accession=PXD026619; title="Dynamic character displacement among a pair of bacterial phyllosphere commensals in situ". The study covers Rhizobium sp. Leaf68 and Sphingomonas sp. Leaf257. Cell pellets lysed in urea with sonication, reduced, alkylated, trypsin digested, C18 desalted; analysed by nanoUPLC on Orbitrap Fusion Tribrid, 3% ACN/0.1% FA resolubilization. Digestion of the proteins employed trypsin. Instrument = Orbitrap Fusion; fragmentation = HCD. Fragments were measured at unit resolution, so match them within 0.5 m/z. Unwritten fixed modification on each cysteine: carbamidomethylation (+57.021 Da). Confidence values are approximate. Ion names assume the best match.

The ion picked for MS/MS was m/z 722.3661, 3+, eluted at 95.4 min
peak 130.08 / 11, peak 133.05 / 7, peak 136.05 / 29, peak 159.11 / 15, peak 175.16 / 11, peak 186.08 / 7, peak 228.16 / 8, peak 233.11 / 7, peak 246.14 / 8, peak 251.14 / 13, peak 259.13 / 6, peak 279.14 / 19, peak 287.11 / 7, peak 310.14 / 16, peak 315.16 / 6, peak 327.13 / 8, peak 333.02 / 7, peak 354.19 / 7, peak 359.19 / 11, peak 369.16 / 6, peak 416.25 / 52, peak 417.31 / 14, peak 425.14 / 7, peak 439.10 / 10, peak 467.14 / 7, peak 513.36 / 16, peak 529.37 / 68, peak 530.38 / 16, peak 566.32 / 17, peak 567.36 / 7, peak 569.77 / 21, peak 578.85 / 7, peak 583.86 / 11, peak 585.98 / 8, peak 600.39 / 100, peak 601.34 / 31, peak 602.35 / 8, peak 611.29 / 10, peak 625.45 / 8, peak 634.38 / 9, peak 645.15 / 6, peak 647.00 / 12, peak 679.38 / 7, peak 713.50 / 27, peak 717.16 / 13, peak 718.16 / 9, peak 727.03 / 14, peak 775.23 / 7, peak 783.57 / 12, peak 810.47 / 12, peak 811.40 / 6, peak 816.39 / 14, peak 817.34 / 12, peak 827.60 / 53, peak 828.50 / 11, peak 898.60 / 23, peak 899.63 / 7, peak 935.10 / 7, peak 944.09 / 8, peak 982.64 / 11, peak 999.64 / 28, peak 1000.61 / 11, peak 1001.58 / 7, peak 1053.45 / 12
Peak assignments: {"imm(Y)": 136.05, "imm(W)": 159.11, "y1": 175.16, "y2-H2O": 228.16, "y2": 246.14, "a2": 251.14, "b2": 279.14, "y3": 359.19, "y4": 416.25, "y4+i": 417.31, "b3": 439.10, "y5": 529.37, "y5+i": 530.38, "b10²⁺": 583.86, "y6": 600.39, "y6+i": 601.34, "b5": 611.29, "b11-H2O²⁺": 625.45, "b11²⁺": 634.38, "y7": 713.50, "b13²⁺": 727.03, "b14²⁺": 783.57, "y8": 827.60, "y8+i": 828.50, "y9": 898.60, "y9+i": 899.63, "y18-H2O²⁺": 935.10, "y18²⁺": 944.09, "y10-NH3": 982.64, "y10": 999.64, "y10+i": 1000.61, "b9": 1053.45}
Suggested sequence: YDCGDKAGWLTANLALGLAR
Confidence in the match: 99%
Mods: only the fixed ones; Elemental formula: C95H149N27O29S; Monoisotopic mass: 2164.0735 Da; Bond coverage: 14 of 19; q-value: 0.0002; Measured neutral mass: 2164.076 Da; Order not shown by the fragments: Y1-D2, G4-D5, K6-W9